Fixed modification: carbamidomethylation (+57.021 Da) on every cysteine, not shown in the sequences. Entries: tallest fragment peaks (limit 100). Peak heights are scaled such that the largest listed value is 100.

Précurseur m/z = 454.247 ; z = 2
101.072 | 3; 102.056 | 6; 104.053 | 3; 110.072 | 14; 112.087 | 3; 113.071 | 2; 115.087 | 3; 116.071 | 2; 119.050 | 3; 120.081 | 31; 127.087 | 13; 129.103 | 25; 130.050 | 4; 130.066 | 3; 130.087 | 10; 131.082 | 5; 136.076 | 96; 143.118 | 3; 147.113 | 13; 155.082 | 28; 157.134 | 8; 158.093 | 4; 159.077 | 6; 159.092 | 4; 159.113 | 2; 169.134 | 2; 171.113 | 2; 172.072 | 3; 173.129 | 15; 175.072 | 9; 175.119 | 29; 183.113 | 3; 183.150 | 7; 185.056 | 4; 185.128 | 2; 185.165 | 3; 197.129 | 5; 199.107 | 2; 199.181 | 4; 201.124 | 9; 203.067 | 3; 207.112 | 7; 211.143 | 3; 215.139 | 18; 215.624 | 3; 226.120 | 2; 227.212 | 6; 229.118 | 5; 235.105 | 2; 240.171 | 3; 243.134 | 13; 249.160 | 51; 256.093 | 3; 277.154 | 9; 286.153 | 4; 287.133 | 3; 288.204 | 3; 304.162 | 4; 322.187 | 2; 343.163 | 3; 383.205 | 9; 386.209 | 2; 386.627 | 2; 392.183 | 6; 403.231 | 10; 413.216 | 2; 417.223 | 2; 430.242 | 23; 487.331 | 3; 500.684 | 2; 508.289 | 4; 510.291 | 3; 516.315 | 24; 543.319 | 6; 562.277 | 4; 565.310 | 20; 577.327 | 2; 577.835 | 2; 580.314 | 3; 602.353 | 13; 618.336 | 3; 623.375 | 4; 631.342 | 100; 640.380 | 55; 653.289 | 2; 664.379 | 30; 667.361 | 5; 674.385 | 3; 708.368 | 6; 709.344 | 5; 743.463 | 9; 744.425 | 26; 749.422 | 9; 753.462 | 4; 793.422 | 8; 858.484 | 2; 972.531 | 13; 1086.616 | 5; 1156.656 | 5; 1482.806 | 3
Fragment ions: y1 +R at 175.119, y2 +E at 304.162, y3 +V at 403.231, y4 +I at 516.315, y5 +D at 631.342, y6 +L at 744.425, b2 +YL at 277.154, b3 +D at 392.183, y1-NH3 at 158.093, y2-H2O at 286.153, y2-NH3 at 287.133, y3-NH3 at 386.209, a2 at 249.160, immonium E at 102.056, immonium R-NH3 at 112.087, immonium Y at 136.076
First choice: YLDIVER
Reliability: 99%
Molecular formula: C41H66N10O13
Calculated mass: 906.4811 Da
Matched intensity: 38%
From protein: Centromere protein J C-terminal domain-containing protein (Tb11.02.0810, Q386I1)
Location: 583-589
Organism: Trypanosoma brucei
Order not fixed by the main ion series: none

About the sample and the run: The sample under study is from Trypanosoma brucei. The sample: material: cells; time: bloodstream form. Peptides were produced with trypsin as the protease. The data come from Q Exactive. The peak lists were processed by MaxQuant, which moves fragments of known charge to their 1+ m/z.